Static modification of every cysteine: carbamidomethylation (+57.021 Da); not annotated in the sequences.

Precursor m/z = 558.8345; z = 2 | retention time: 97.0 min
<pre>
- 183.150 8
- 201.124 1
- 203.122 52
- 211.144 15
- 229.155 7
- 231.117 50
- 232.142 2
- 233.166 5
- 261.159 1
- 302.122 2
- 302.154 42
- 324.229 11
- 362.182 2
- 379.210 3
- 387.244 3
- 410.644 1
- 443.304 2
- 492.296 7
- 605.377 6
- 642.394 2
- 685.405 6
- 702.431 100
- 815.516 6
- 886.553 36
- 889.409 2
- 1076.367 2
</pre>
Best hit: MVAIPLLFGR (99%)
Mods: none; Formula: C53H89N13O11S; Precursor mass error: +1.7 ppm; Explained intensity: 94%; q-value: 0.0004; Observed mass: 1115.654 Da; Peptide ends: one end was not made by the enzyme
Ion assignments: 183.150: internal IP-CO | 203.122: a2 | 211.144: internal IP | 231.117: b2 | 232.142: y2 | 233.166: internal LF-CO | 261.159: internal LF | 302.154: b3 | 324.229: internal IPL | 362.182: y3-NH3 | 379.210: y3 | 492.296: y4 | 605.377: y5 | 685.405: y6-NH3 | 702.431: y6 | 815.516: y7 | 886.553: y8

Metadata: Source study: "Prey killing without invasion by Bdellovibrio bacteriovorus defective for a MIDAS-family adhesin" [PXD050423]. Proteomics of empty E. coli prey bdelloplasts left after predation by a Bdellovibrio bacteriovorus mutant lacking the MIDAS adhesin gene bd0875. The aim was to show that predator proteins secreted during failed invasion remain in the dead prey. A single enriched sample was analysed. The sample was digested using trypsin. The peptide ions were fragmented by HCD; the mass spectrometer was Q Exactive.